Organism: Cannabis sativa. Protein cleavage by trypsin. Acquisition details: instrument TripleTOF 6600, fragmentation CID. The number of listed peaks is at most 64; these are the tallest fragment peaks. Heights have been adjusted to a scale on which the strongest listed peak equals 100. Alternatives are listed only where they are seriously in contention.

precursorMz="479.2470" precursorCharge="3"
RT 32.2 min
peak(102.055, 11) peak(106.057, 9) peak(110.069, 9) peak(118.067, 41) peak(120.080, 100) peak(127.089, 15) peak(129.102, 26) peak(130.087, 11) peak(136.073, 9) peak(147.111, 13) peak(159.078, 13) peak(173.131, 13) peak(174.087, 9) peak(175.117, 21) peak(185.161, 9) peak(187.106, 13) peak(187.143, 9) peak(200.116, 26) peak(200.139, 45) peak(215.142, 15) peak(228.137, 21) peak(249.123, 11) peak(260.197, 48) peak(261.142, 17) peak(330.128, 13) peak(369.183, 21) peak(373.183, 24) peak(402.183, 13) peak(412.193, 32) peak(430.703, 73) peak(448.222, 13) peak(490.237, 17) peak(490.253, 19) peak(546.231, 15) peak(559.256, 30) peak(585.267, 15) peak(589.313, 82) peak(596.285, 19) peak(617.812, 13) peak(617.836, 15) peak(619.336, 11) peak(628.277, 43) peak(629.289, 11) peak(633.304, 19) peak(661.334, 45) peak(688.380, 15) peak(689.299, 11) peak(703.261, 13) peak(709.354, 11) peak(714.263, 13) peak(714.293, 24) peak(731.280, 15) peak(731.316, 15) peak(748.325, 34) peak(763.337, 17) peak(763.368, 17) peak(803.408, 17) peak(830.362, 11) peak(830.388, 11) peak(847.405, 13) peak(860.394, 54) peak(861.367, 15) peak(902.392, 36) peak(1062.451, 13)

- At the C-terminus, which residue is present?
  K, that is, lysine.

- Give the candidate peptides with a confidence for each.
  NSARGFDVVDDIK
Probability: 99%

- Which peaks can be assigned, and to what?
  120.080 = imm F, 129.102 = y1-H2O, 130.087 = y1-NH3, 147.111 = y1, 174.087 = a2, 260.197 = y2, 330.128 = int(VDD), 412.193 = b4-NH3, 490.253 = y4, 589.313 = y5, 617.812 = y11²⁺, 633.304 = b6, 661.334 = y12²⁺, 688.380 = y6, 731.316 = b7-NH3, 748.325 = b7, 803.408 = y7, 830.362 = b8-NH3, 847.405 = b8

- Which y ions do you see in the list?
  y1, y2, y4, y5, y6, y7, y11 and y12.

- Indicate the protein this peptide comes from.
  Peroxidase (LOC115702218, A0A803QSK5), residues 97 to 109; number of other genes with the same peptide: 1.

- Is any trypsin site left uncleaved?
  1, on the C-terminal side of R4.